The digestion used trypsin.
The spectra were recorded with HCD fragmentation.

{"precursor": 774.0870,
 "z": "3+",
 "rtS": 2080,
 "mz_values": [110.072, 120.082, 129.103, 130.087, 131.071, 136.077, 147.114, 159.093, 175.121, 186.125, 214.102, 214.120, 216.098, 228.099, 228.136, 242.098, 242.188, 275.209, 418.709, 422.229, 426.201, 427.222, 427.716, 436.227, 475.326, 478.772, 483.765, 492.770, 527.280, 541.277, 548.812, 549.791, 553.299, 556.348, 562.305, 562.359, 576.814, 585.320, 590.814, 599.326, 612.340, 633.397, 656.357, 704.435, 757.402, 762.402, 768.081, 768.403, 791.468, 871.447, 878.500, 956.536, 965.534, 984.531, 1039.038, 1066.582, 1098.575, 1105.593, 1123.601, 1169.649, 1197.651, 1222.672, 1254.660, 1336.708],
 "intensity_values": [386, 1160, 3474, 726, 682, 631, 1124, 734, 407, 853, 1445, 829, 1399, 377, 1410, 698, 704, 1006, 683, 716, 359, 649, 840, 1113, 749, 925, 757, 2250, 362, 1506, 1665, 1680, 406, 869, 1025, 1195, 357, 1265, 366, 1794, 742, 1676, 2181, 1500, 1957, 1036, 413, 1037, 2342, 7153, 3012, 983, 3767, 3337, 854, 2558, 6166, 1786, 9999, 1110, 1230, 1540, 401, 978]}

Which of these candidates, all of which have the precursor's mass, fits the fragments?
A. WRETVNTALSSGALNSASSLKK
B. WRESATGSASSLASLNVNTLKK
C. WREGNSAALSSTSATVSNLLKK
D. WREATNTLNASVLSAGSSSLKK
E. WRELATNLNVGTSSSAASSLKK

WRELATNLNVGTSSSAASSLKK, choice E. Number of matched b and y ions: 5 for A, 2 for B, 2 for C, 4 for D and 26 for E.

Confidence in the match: probable
Other contenders: RWELATNLNVGTSSSAASSLKK [outside chance]
Identified fragments for the first candidate:
- y1, 147.114
- y2, 275.209
- y4, 475.326
- y5, 562.359
- y6, 633.397
- y7, 704.435
- y8, 791.468
- y9, 878.500
- y10, 965.534
- y11, 1066.582
- y12, 1123.601
- y12++, 562.305
- y13, 1222.672
- y14, 1336.708
- b4, 585.320
- b5, 656.357
- b6, 757.402
- b7, 871.447
- b7++, 436.227
- b8, 984.531
- b8++, 492.770
- b9, 1098.575
- b9++, 549.791
- b10, 1197.651
- b10++, 599.326
- b11, 1254.660
- y1-H2O, 129.103
- y1-NH3, 130.087
- y12-H2O, 1105.593
- y12-H2O++, 553.299
- b7-H2O++, 427.222
- b7-NH3++, 427.716
- b8-H2O++, 483.765
- b9-NH3++, 541.277
- b10-NH3++, 590.814
- a8, 956.536
- a10, 1169.649
- parent-H2O+++, 768.081
- parent-NH3+++, 768.403
- NV-CO internal, 186.125
- NV internal, 214.120
- TN internal, 216.098
- NL internal, 228.136
- LK internal, 242.188
- imm W, 159.093